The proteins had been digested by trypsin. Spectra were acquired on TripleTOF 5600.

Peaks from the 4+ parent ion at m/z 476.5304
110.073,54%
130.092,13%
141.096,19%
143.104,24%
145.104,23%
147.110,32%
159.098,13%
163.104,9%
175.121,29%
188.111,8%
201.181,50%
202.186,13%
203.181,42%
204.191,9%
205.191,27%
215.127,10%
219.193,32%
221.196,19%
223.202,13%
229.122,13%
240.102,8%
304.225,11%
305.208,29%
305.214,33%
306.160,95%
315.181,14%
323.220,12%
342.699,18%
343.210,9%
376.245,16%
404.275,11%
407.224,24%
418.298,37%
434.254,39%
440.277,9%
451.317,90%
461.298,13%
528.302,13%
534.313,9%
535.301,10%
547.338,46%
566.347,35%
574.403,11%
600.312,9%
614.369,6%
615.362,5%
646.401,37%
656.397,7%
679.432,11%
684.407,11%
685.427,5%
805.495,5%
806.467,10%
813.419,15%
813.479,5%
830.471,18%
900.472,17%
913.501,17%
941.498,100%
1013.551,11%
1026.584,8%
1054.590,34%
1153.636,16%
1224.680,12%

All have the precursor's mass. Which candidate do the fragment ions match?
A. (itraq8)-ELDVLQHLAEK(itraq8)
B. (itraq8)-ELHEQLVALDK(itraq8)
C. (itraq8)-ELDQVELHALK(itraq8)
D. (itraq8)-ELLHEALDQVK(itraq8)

Choice B, (itraq8)-ELHEQLVALDK(itraq8).

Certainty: very high
Matched peaks:
| m/z | ion |
|---|---|
| 110.073 | immonium H |
| 305.214 | tag ion |
| 342.699 | b3++ |
| 407.224 | b4++ |
| 434.254 | b1 |
| 451.317 | y1 |
| 547.338 | b2 |
| 566.347 | y2 |
| 656.397 | a3 |
| 679.432 | y3 |
| 684.407 | b3 |
| 913.501 | a5 |
| 941.498 | b5 |
| 1026.584 | a6 |
| 1054.590 | b6 |
| 1153.636 | b7 |
| 1224.680 | b8 |